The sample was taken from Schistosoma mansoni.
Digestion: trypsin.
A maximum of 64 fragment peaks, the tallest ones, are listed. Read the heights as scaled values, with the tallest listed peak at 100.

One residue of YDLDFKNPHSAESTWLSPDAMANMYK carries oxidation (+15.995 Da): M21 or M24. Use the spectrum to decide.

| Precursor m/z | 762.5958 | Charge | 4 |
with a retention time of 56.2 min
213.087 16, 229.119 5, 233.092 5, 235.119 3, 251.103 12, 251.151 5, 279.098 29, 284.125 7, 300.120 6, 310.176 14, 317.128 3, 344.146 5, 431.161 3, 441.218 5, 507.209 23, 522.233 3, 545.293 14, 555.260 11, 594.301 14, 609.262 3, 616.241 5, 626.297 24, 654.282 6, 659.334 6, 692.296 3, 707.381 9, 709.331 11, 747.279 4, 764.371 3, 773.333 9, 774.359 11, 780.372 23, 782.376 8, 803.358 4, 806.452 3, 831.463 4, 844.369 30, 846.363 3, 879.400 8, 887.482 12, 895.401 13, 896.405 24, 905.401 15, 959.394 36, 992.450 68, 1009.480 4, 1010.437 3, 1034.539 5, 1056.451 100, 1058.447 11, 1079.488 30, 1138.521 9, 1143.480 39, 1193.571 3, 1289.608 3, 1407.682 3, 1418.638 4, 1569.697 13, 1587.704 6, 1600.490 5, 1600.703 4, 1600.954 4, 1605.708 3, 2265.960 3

M21 bears the modification, and the peptide is YDLDFKNPHSAESTWLSPDAM[Oxidation]ANMYK. y3 at 441.218, y4 at 555.260 and y5 at 626.297 can be explained by M21 but not by M24.

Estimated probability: 0.99
Interpreted peaks: y2 310.176, y3 441.218, y4 555.260, y5 626.297, y6 773.333, y7 844.369, y8 959.394, y9 1056.451, y10 1143.480, b2 279.098, b4 507.209, b5 654.282, b6 782.376, b7 896.405, b12²⁺ 709.331, b14 1605.708, b14²⁺ 803.358, y5-NH3 609.262, y7-CH4SO 780.372, y8-CH4SO 895.401, y9-CH4SO 992.450, y10-CH4SO 1079.488, b6-H2O 764.371, b7-NH3 879.400, b14-H2O 1587.704, a2 251.103, int(PD) 213.087, int(DL) 229.119, int(PH) 235.119, int(PDA) 284.125, int(SPD) 300.120, int(ANM) 317.128, int(DLD) 344.146, int(PDAM[Oxidation]) 431.161, int(PHSAE) 522.233, int(PDAM[Oxidation]AN) 616.241